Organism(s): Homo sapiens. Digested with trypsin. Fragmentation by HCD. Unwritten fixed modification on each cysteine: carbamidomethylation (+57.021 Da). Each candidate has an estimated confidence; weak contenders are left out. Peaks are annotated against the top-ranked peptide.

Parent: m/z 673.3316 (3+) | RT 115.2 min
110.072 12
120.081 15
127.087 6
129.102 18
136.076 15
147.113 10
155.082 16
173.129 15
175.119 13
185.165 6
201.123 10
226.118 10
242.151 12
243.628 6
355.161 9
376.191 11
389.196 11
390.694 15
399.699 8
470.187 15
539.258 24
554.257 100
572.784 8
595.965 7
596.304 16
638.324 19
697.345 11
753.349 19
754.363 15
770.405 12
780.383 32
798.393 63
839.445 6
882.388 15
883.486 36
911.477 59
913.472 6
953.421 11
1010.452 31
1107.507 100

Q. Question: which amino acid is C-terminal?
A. It is arginine (R).

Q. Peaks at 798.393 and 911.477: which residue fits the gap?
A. Observed difference: 113.084. Matching residue: leucine or isoleucine (L/I). Residue mass: 113.084.

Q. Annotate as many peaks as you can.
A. 175.119 -> y1 +R; 376.191 -> y4 +GGS; 539.258 -> y5 +Y; 638.324 -> y6 +V; 753.349 -> y7 +D; 882.388 -> y8 +E; 1010.452 -> y10 +GA; 1107.507 -> y11 +P; 554.257 -> y11^2; 389.196 -> b3 +RMT; 243.628 -> b4^2 +P; 697.345 -> b7 +PGG; 798.393 -> b8 +T; 399.699 -> b8^2; 911.477 -> b9 +L; 780.383 -> b8-18; 390.694 -> b8-18^2; 883.486 -> a9; 127.087 -> internal PG-28; 155.082 -> internal PG; 226.118 -> internal PGA; 355.161 -> internal PGAE; 470.187 -> internal PGAED; 136.076 -> immonium Y

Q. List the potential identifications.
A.
1) RMTPPGGTLPGAEDVYGGSR [99%]

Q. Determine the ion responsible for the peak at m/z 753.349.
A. m/z 753.349 is labelled y7, which refers to the last 7 residues (DVYGGSR), charge 1+.